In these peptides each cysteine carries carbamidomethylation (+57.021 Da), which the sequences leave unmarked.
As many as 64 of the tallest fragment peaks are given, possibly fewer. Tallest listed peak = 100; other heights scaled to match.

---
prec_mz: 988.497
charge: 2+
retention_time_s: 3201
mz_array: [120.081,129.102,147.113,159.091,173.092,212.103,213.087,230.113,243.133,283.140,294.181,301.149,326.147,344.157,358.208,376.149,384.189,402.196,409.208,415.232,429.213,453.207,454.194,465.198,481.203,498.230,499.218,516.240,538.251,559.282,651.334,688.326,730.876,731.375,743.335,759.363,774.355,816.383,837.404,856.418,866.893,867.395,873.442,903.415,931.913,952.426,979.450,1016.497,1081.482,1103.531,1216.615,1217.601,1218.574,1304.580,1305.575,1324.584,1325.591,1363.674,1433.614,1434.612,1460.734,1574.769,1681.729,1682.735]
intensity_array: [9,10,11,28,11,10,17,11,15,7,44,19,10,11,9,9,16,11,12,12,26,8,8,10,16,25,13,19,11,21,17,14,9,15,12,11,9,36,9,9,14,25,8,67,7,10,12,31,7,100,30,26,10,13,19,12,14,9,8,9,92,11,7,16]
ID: TAQTNPFLSLSGAEGSGGGPK
P(correct): 90%
PTMs: none; Elemental formula: C84H134N24O31; Intensity explained: 63%; Bond coverage: 16 of 20; Protein: Protein AF-17 (MLLT6, P55198); Location: 1058-1078; Taxon: Homo sapiens; Precursor neutral mass: 1974.979 Da
Annotation: y1 at 147.113, y4 at 358.208, y5 at 415.232, y7 at 559.282, y8 at 688.326, y9 at 759.363, y10 at 816.383, y11 at 903.415, y12 at 1016.497, y13 at 1103.531, y14 at 1216.615, y15 at 1363.674, y16 at 1460.734, y16 2+ at 730.876, y17 at 1574.769, b2 at 173.092, b3 at 301.149, b4 at 402.196, b5 at 516.240, b8 at 873.442, b12 at 1217.601, y1-H2O at 129.102, b3-H2O at 283.140, b4-H2O at 384.189, b5-H2O at 498.230, b5-NH3 at 499.218, b7-NH3 at 743.335, b8-NH3 at 856.418, internal NP at 212.103, internal QT at 230.113, internal QTN-H2O at 326.147, internal QTN at 344.157, F immonium at 120.081, y16 2+ isotope at 731.375

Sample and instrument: In terms of species, the sample is from Homo sapiens. Which fragmentation method? HCD.